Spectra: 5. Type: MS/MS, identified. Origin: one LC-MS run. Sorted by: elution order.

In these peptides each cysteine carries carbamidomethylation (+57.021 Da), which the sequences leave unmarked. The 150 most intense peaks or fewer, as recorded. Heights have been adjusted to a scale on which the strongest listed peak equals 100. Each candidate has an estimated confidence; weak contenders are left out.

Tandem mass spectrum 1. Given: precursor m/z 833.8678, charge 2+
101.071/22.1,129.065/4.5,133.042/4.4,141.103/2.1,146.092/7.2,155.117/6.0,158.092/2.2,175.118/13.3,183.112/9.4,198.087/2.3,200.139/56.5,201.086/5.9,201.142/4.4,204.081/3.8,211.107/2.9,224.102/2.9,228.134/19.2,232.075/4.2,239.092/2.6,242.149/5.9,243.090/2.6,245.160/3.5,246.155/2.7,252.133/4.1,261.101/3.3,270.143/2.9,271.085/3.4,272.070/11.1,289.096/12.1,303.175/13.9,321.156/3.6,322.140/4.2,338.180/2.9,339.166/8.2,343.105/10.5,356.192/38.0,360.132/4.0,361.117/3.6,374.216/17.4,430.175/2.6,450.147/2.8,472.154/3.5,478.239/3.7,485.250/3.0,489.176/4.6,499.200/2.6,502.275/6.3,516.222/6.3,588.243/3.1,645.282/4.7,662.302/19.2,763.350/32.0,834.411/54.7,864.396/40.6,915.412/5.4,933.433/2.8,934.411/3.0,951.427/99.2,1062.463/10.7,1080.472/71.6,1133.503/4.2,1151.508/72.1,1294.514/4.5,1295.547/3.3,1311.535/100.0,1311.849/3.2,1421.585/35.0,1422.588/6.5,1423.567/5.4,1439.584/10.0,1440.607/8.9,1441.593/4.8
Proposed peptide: NLQCAESTTCQAGAR
How sure: high
Also possible: none found
Peaks accounted for:
101.071 → imm. Q
129.065 → internal-AG
133.042 → imm. C(cam)
158.092 → y_1-NH3
175.118 → y_1
200.139 → a_2
201.086 → internal-AE
201.142 → a_2 isotope
204.081 → internal-CA-CO
211.107 → b_2-NH3
228.134 → b_2
232.075 → internal-CA
242.149 → internal-LQ
246.155 → y_2
261.101 → internal-QC-CO
289.096 → internal-QC
303.175 → y_3
338.180 → b_3-H2O
339.166 → b_3-NH3
343.105 → internal-CAE-H2O
356.192 → b_3
360.132 → internal-QCA
361.117 → internal-CAE
374.216 → y_4
485.250 → y_5-NH3
489.176 → internal-QCAE
499.200 → b_4-NH3
502.275 → y_5
516.222 → b_4
662.302 → y_6
763.350 → y_7
864.396 → y_8
951.427 → y_9
1062.463 → y_10-H2O
1080.472 → y_10
1133.503 → y_11-H2O
1151.508 → y_11
1294.514 → y_12-NH3
1311.535 → y_12
1421.585 → b_13
1422.588 → b_13 isotope
1439.584 → y_13

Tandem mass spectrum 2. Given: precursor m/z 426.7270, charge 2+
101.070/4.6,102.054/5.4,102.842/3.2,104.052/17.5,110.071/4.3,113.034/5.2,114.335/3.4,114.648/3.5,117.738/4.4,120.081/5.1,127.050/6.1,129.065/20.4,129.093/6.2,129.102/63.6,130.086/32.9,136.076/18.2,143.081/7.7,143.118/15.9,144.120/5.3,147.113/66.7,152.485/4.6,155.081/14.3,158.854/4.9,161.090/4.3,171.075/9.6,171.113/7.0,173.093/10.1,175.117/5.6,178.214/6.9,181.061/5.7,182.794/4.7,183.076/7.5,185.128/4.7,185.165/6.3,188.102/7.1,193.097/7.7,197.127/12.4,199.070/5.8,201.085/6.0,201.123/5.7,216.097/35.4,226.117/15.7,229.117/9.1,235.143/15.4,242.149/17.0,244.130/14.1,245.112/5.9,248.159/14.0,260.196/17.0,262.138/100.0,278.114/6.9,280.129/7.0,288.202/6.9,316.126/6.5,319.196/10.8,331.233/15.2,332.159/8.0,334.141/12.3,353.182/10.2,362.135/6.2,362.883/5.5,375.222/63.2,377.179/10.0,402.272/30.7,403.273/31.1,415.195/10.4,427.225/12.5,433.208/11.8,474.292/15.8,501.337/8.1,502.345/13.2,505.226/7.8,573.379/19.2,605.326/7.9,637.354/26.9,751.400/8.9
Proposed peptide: TNYVIDK
How sure: high
Also possible: none found
Peaks accounted for:
129.102 → y_1-H2O
130.086 → y_1-NH3
136.076 → imm. Y
147.113 → y_1
188.102 → a_2
199.070 → b_2-NH3
216.097 → b_2
244.130 → y_2-H2O
245.112 → y_2-NH3
262.138 → y_2
362.135 → b_3-NH3
375.222 → y_3
377.179 → internal-NYV
474.292 → y_4
637.354 → y_5
751.400 → y_6

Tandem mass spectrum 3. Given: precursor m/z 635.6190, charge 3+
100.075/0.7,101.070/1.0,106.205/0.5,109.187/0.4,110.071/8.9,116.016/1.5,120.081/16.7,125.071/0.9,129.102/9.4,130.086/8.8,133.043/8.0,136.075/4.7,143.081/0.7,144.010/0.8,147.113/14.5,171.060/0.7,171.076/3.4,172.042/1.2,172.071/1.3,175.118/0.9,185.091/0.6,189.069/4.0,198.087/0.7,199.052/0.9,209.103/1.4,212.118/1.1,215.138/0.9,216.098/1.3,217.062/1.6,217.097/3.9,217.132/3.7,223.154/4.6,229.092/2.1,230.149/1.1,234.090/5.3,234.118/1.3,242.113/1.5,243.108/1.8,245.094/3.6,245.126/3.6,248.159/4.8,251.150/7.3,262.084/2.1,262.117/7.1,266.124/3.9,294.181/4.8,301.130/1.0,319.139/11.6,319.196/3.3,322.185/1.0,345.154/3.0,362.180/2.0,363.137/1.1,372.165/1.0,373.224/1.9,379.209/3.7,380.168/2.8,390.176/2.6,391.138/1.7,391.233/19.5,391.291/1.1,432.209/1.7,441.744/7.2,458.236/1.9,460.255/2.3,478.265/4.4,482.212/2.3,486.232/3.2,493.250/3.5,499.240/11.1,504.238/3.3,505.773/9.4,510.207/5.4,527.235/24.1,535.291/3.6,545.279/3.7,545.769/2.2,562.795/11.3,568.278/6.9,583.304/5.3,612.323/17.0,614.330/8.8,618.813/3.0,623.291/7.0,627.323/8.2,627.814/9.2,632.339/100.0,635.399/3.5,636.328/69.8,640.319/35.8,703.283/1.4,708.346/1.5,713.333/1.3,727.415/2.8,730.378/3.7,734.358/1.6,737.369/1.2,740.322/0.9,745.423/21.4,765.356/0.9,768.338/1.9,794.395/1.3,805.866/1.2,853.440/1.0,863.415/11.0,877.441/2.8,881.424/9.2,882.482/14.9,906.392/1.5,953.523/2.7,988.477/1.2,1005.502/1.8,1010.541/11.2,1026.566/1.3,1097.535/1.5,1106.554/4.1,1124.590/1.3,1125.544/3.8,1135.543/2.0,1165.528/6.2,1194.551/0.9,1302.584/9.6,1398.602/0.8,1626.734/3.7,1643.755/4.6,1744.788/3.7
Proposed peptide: CTNNIHCQFFTYATK
How sure: high
Also possible: none found
Peaks accounted for:
101.070 → imm. Q
110.071 → imm. H
120.081 → imm. F
129.102 → y_1-H2O
130.086 → y_1-NH3
133.043 → a_1
136.075 → imm. Y
147.113 → y_1
230.149 → y_2-H2O
234.090 → a_2
248.159 → y_2
262.084 → b_2
319.196 → y_3
583.304 → y_5
703.283 → b_11-H2O++
708.346 → y_11++
730.378 → y_6
740.322 → b_6
765.356 → y_12++
877.441 → y_7
988.477 → y_8-NH3
1005.502 → y_8
1165.528 → y_9
1302.584 → y_10
1626.734 → y_13-NH3
1643.755 → y_13
1744.788 → y_14

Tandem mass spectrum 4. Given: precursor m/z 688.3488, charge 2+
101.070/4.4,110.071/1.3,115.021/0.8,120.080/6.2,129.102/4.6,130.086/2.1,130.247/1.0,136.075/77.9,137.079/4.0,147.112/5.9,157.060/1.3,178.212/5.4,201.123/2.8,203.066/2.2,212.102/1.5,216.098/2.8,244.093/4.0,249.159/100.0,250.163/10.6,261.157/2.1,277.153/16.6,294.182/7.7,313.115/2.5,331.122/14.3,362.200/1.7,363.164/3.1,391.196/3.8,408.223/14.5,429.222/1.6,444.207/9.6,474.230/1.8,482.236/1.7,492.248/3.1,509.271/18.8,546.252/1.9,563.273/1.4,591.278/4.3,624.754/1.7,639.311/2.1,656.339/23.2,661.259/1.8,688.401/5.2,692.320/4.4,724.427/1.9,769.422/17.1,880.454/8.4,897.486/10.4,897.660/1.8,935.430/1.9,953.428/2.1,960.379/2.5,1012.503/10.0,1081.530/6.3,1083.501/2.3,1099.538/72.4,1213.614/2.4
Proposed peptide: YISDQLFTNFK
How sure: high
Also possible: none found
Peaks accounted for:
101.070 → imm. Q
120.080 → imm. F
129.102 → y_1-H2O
130.086 → y_1-NH3
136.075 → imm. Y
137.079 → imm. Y isotope
147.112 → y_1
201.123 → internal-IS
203.066 → internal-SD
216.098 → internal-TN
244.093 → internal-DQ
249.159 → a_2
250.163 → a_2 isotope
261.157 → internal-LF
277.153 → b_2
294.182 → y_2
313.115 → internal-SDQ-H2O
331.122 → internal-SDQ
363.164 → internal-FTN
391.196 → y_3-NH3
408.223 → y_3
444.207 → internal-ISDQ
492.248 → y_4-NH3
509.271 → y_4
639.311 → y_5-NH3
656.339 → y_5
769.422 → y_6
880.454 → y_7-NH3
897.486 → y_7
1012.503 → y_8
1081.530 → y_9-H2O
1099.538 → y_9

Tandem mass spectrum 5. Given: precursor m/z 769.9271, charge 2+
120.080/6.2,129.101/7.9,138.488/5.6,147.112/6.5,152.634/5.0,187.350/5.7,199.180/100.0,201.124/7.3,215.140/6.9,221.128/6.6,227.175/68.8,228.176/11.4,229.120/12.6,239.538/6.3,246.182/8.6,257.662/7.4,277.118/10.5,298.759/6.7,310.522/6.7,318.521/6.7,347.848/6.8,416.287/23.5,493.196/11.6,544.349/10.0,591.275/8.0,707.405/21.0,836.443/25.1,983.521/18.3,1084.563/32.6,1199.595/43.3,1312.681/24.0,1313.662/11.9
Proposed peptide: LLLDTFEYQGLVK
How sure: high
Also possible: none found
Peaks accounted for:
120.080 → imm. F
129.101 → y_1-H2O
147.112 → y_1
199.180 → a_2
201.124 → internal-LD-CO
227.175 → b_2
228.176 → b_2 isotope
229.120 → internal-LD
246.182 → y_2
277.118 → internal-FE
416.287 → y_4
493.196 → internal-DTFE
544.349 → y_5
707.405 → y_6
836.443 → y_7
983.521 → y_8
1084.563 → y_9
1199.595 → y_10
1312.681 → y_11

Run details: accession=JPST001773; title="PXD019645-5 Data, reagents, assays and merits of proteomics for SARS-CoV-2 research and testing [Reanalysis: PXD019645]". Deep-scale proteomes of cell line models used in SARS-CoV-2 research (Calu-3, Caco-2, ACE2-transfected A549, Vero E6) and proteome changes upon viral infection of Vero E6 cells, reanalysed here. Protease for the digest: trypsin. Which instrument? Orbitrap Fusion Lumos.